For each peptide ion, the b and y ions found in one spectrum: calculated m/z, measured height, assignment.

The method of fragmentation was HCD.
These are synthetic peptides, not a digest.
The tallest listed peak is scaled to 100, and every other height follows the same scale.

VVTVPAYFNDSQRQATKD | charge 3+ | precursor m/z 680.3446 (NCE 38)
134.045	2	y1
199.144	100	b2
262.140	29	y2
300.192	55	b3
363.187	12	y3
399.260	1	b4
434.225	6	y4
467.241	3	y8(2+)
524.755	1	y9(2+)
562.283	3	y5
581.776	4	y10(2+)
655.310	13	y11(2+)
718.384	8	y6
736.842	18	y12(2+)
772.360	14	y13(2+)
820.887	43	y14(2+)
846.443	4	y7
870.421	2	y15(2+)
889.447	1	b16(2+)
933.475	30	y8
1048.502	20	y9
1162.545	33	y10
1309.613	33	y11
1472.676	17	y12
1543.714	9	y13
1640.766	9	y14

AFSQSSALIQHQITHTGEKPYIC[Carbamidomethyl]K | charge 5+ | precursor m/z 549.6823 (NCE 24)
147.113	2	y1
219.113	34	b2
306.145	5	b3
307.143	2	y2
340.675	3	y5(2+)
420.228	1	y3
434.203	1	b4
497.755	1	y8(2+)
548.279	5	y9(2+)
550.618	3	b15(3+)
571.291	8	y14(3+)
613.977	6	y15(3+)
616.808	7	y10(2+)
646.322	1	b18(3+)
651.672	11	y16(3+)
667.332	3	y11(2+)
680.344	3	y5
689.367	10	y17(3+)
713.046	15	y18(3+)
721.371	1	b20(3+)
723.874	2	y12(2+)
742.056	20	y19(3+)
771.067	100	y20(3+)
787.903	3	y13(2+)
792.389	1	b8
813.420	1	b22(3+)
813.753	2	y21(3+)
842.764	1	y22(3+)
856.433	4	y14(2+)
920.462	3	y15(2+)
977.004	1	y16(2+)
994.503	1	y8

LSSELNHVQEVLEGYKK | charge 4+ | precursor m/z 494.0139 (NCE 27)
147.113	34	y1
201.123	60	b2
275.208	9	y2
369.213	14	y6(2+)
418.747	13	y7(2+)
481.925	9	y12(3+)
495.293	44	y4
504.759	8	b9(2+)
519.619	19	y13(3+)
562.633	16	y14(3+)
569.280	11	b10(2+)
591.644	88	y15(3+)
596.832	9	y10(2+)
618.815	6	b11(2+)
620.655	100	y16(3+)
624.335	68	y5
665.362	19	y11(2+)
722.383	32	y12(2+)
737.419	52	y6
778.925	50	y13(2+)
836.488	11	y7
843.446	45	y14(2+)
965.530	11	y8
1093.589	6	y9
1137.553	8	b10
1236.622	6	b11

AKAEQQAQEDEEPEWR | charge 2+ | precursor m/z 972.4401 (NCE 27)
175.119	16	y1
200.139	18	b2
271.176	8	b3
361.198	39	y2
400.219	13	b4
490.241	4	y3
528.278	10	b5
587.294	100	y4
656.336	19	b6
716.336	25	y5
727.373	17	b7
772.834	2	y12(2+)
845.379	36	y6
855.432	13	b8
872.874	8	y14(2+)
936.922	14	y15(2+)
960.406	32	y7
984.474	13	b9
1089.448	31	y8
1099.501	23	b10
1217.507	36	y9
1228.544	12	b11
1288.544	50	y10
1357.587	40	b12
1416.603	28	y11
1454.639	2	b13
1544.661	19	y12
1583.682	12	b14
1673.704	13	y13
1744.741	16	y14
1769.761	6	b15

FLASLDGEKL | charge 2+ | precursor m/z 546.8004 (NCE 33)
132.102	28	y1
260.197	27	y2
261.160	44	b2
332.197	4	b3
389.239	3	y3
446.261	25	y4
561.288	21	y5
674.372	11	y6
761.404	22	y7
832.441	100	y8
945.525	12	y9